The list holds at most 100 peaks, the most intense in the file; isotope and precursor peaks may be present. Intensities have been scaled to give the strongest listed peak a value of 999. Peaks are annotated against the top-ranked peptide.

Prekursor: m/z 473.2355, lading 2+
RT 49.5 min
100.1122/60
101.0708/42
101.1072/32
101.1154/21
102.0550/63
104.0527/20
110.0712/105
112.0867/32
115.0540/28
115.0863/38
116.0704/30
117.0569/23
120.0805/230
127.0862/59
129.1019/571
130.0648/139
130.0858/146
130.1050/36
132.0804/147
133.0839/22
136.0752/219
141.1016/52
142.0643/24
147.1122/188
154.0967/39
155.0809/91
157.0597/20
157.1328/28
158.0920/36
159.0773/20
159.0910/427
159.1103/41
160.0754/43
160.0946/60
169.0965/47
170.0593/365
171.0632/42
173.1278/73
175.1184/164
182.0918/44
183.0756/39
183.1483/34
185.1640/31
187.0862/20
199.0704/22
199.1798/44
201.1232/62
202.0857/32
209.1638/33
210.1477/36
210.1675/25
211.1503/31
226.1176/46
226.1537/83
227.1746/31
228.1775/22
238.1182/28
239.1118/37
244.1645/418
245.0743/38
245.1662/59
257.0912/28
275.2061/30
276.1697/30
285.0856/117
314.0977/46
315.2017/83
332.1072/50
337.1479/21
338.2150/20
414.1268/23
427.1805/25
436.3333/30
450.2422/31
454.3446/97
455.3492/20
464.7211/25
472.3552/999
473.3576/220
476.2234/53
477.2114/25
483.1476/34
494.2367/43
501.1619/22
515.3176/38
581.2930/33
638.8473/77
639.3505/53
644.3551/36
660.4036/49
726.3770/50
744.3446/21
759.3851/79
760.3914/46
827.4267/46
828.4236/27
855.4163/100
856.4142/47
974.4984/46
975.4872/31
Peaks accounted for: [(147.1122, "y1 +K"), (244.1645, "y2 +P"), (315.2017, "y3 +A"), (515.3176, "y5 +SL"), (644.3551, "y6 +E"), (759.3851, "y7 +D"), (129.1019, "y1-H2O"), (130.0858, "y1-NH3"), (226.1537, "y2-H2O"), (464.7211, "prec-NH3^2+"), (314.0977, "int. DES-H2O"), (332.1072, "int. DES"), (101.1072, "immonium K"), (102.0550, "immonium E"), (159.0910, "immonium W"), (130.1050, "y1-H2O 13C"), (160.0946, "immonium W 13C"), (245.1662, "y2 13C"), (760.3914, "y7 13C")]
ID: WDESLAPK
Confidence in the match: firm, 99%
Modifications: none; Elemental formula: C43H64N10O14; Error: -4.1 ppm; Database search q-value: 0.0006; Measured neutral mass: 944.456 Da; Specificity: one end was not made by the enzyme; Order not fixed by the main ion series: S4-L5

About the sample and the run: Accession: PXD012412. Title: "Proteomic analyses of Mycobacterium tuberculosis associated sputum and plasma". Organisms in this study: Mycobacterium tuberculosis and Homo sapiens. Conditions of this sample: extract: FASP tryptic digest. Protein digestion was performed with trypsin. Acquisition details: instrument Q Exactive, fragmentation HCD.